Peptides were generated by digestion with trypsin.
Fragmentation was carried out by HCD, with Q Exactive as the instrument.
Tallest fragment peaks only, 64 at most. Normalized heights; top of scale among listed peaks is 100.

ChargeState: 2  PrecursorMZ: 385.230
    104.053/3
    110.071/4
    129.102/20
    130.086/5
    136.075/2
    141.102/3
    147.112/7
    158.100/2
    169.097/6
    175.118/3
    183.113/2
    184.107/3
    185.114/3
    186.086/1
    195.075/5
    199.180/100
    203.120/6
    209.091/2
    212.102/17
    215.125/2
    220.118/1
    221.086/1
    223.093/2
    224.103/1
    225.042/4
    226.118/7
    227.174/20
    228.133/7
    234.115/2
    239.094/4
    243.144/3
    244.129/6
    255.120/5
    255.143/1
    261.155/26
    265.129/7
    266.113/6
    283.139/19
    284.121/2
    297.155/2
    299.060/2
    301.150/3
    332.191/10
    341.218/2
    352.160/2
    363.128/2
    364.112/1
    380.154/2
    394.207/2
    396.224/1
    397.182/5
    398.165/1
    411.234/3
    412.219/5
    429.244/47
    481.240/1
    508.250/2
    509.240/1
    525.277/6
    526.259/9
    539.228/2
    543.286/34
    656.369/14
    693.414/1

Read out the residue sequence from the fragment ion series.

The 2+ precursor ion, m/z 385.230, has neutral mass 768.445 Da.

y-ion ladder, read starting at the C-terminus, from H2O plus a proton (19.018):
y1 147.112: +128.094 = K
y2 261.155: +114.043 = N
y3 332.191: +71.036 = A
y4 429.244: +97.053 = P
y5 543.286: +114.042 = N
y6 656.369: +113.083 = L/I
Subtracting the last y ion from MH+: 113.08 = L/I

Series: b; read from: N-terminus; start: a proton (1.007):
b2 227.174: +226.167 = a gap consistent with L/I + L/I
b3 341.218: +114.044 = N

It matches IINPANK, which is 768.449 Da by calculation. Caveat: nothing in these steps tells L from I.

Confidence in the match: 99%
Interpreted peaks: {"y1": 147.112, "y2": 261.155, "y3": 332.191, "y4": 429.244, "y4(2+)": 215.125, "y5": 543.286, "y6": 656.369, "b2": 227.174, "b3": 341.218, "y1-18": 129.102, "y1-17": 130.086, "y2-18": 243.144, "y2-17": 244.129, "y4-18": 411.234, "y4-17": 412.219, "y5-17": 526.259, "a2": 199.180, "internal-PA-28": 141.102, "internal-PA": 169.097, "internal-NP-28": 184.107, "internal-AN": 186.086, "internal-NP": 212.102, "internal-IN": 228.133, "internal-NPA": 283.139, "internal-INPA": 396.224, "internal-NPAN": 397.182}